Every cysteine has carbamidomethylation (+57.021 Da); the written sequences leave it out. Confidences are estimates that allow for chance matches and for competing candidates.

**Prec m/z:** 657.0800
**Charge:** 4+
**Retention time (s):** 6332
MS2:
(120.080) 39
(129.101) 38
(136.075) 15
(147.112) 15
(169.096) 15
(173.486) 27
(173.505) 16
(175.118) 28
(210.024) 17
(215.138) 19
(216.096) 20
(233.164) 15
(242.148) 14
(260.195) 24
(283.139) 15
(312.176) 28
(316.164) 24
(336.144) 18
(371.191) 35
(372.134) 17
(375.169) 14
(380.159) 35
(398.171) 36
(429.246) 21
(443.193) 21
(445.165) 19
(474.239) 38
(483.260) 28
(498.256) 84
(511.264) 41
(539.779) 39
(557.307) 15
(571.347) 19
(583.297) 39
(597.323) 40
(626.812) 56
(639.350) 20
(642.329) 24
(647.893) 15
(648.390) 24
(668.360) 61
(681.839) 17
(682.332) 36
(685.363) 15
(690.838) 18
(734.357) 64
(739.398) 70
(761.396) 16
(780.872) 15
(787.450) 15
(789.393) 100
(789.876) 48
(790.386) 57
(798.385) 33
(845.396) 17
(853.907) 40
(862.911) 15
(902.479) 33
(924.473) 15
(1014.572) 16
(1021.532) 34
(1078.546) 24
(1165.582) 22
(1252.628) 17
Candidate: MKDVPAFLQQSQSSGPGQAAVWHR
ID confidence: 99%
PTMs: none
Calculated mass: 2624.2918 Da
Precursor error: -0.3 ppm
Matched intensity: 67%
Bonds covered: 19 of 23
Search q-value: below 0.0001
Protein match: 26S proteasome non-ATPase regulatory subunit 13 (Psmd13, Q9WVJ2)
Residues: 1-24
Observed mass: 2624.291 Da
Order not fixed by the main ion series: M1-D3, P5-A6, G17-Q18
Peak labels: 120.08 -> F immonium, 169.10 -> internal-PA, 175.12 -> y1, 216.10 -> internal-QS, 242.15 -> internal-LQ, 283.14 -> internal-PGQ, 312.18 -> y2, 316.16 -> internal-PAF, 375.17 -> b3, 429.25 -> internal-PAFL, 474.24 -> b4, 498.26 -> y3, 511.26 -> y9++, 539.78 -> y10++, 557.31 -> internal-PAFLQ, 583.30 -> y11++, 597.32 -> y4, 626.81 -> y12++, 642.33 -> b6, 668.36 -> y5, 681.84 -> y13-H2O++, 682.33 -> y13-NH3++, 685.36 -> internal-PAFLQQ, 690.84 -> y13++, 734.36 -> y14++, 739.40 -> y6, 761.40 -> a7, 789.39 -> b7, 789.88 -> y15-NH3++, 798.39 -> y15++, 853.91 -> y16-NH3++, 902.48 -> b8, 924.47 -> y8, 1021.53 -> y9, 1078.55 -> y10, 1165.58 -> y11, 1252.63 -> y12

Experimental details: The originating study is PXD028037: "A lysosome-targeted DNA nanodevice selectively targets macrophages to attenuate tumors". Origin (species): Mus musculus. Enzyme: trypsin. Fragment spectra were generated by HCD and measured on Orbitrap Fusion Lumos.